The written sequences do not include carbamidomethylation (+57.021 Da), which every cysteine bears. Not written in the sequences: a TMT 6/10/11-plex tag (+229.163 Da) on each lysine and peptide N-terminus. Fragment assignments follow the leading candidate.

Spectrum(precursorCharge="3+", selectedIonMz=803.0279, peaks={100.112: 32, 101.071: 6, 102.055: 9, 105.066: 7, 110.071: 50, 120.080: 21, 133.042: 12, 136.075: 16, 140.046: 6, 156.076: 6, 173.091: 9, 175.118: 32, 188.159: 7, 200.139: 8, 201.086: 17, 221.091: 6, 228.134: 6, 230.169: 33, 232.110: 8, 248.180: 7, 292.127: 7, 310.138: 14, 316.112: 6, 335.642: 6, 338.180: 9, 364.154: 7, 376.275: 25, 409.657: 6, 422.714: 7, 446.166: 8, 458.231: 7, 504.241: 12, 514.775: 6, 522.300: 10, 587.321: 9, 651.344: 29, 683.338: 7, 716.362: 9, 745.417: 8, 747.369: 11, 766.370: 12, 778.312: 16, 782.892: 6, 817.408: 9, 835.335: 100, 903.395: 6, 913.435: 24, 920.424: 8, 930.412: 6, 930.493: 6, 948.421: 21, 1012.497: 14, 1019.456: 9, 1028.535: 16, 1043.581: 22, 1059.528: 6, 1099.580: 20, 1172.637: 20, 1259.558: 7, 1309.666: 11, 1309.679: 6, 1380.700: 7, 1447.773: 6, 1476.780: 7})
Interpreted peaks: imm. E 102.055 | imm. F 120.080 | imm. C(cam) 133.042 | imm. Y 136.075 | y1 175.118 | tag ion 230.169 | internal DEA 316.112 | y2 338.180 | b2 504.241 | y4 522.300 | y5 651.344 | y6 766.370 | b4 778.312 | b5 835.335 | y7 913.435 | a6 920.424 | b6-H2O 930.412 | b6 948.421 | y8 1012.497 | b7 1019.456 | y10 1259.558
Candidate: CNCNGLAESCVFDEALYR (high, 99%)
Molecular formula: C97[13C]4H156N27[15N]O34S3 | Calculated mass: 2406.0605 Da | Mass error: +0.6 ppm | Share of listed intensity explained: 47% | Backbone bonds with an ion: 13 of 17 | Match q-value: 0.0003 | Precursor neutral mass: 2406.062 Da | Residues whose order the peaks leave open: C1-N2, C3-N4, S9-C10, A15-L16

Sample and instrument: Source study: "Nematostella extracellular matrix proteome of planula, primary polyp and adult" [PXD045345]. The sample was prepared from Nematostella vectensis. Protein cleavage by trypsin. Recorded on Q Exactive.